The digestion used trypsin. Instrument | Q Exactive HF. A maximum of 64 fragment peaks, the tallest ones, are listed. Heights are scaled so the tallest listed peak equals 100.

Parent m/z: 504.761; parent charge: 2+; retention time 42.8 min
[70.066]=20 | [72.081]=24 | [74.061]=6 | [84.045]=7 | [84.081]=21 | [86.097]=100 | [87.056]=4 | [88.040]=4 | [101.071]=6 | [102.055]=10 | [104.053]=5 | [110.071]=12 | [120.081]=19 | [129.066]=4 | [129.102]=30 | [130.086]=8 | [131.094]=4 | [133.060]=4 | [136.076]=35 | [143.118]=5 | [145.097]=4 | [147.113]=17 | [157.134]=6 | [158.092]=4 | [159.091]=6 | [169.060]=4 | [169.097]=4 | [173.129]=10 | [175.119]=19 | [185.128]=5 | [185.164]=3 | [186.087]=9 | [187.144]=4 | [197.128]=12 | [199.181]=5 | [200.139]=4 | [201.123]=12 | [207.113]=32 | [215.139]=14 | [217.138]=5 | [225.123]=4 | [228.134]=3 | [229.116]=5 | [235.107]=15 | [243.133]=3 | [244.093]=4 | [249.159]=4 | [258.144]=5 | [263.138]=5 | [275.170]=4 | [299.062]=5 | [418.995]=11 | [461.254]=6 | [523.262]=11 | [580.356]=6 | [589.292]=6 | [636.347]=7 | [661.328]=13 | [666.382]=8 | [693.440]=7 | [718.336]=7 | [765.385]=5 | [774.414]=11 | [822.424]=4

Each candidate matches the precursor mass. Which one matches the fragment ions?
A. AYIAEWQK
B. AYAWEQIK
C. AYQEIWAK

Candidate A. Matched b and y ions: 6 for A, 3 for B and 3 for C.

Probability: 98%
Interpreted peaks:
* 84.045 = immonium E-H2O
* 84.081 = immonium K-NH3
* 86.097 = immonium L/I
* 101.071 = immonium Q
* 102.055 = immonium E
* 129.102 = y1-H2O
* 130.086 = y1-NH3
* 136.076 = immonium Y
* 147.113 = y1
* 159.091 = immonium W
* 207.113 = a2
* 235.107 = b2
* 258.144 = y2-NH3
* 275.170 = y2
* 461.254 = y3
* 661.328 = y5
* 774.414 = y6
Apparently also in the isolation window: NIRPVIVEDEAVR (3+, m/z 503.95): y1 175.119, b2 228.134, b5 580.356, y5 589.292, b6 693.440, y6 718.336